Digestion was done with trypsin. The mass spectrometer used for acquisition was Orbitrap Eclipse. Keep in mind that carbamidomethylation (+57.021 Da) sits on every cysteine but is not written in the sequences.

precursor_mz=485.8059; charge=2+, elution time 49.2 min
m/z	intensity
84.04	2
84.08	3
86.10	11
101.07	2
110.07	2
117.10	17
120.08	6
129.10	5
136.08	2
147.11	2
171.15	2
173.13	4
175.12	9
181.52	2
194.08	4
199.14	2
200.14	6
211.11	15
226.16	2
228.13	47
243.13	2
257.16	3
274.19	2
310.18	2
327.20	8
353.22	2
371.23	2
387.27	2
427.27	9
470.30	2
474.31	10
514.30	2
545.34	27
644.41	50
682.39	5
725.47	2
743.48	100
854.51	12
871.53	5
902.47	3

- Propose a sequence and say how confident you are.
  VQVVASLVR
Probability correct: 0.99

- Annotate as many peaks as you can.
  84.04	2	imm(Q-NH3)
84.08	3	?
86.10	11	imm(L/I)
101.07	2	imm(Q)
110.07	2	?
117.10	17	?
120.08	6	?
129.10	5	?
136.08	2	?
147.11	2	?
171.15	2	internal VV-CO
173.13	4	?
175.12	9	y1
181.52	2	?
194.08	4	?
199.14	2	internal VV
200.14	6	a2
211.11	15	b2-NH3
226.16	2	?
228.13	47	b2
243.13	2	?
257.16	3	y2-NH3
274.19	2	y2
310.18	2	b3-NH3
327.20	8	b3
353.22	2	?
371.23	2	internal VASL
387.27	2	y3
427.27	9	y8-H2O^2
470.30	2	?
474.31	10	y4
514.30	2	?
545.34	27	y5
644.41	50	y6
682.39	5	?
725.47	2	y7-H2O
743.48	100	y7
854.51	12	y8-NH3
871.53	5	y8
902.47	3	?

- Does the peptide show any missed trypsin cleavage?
  None.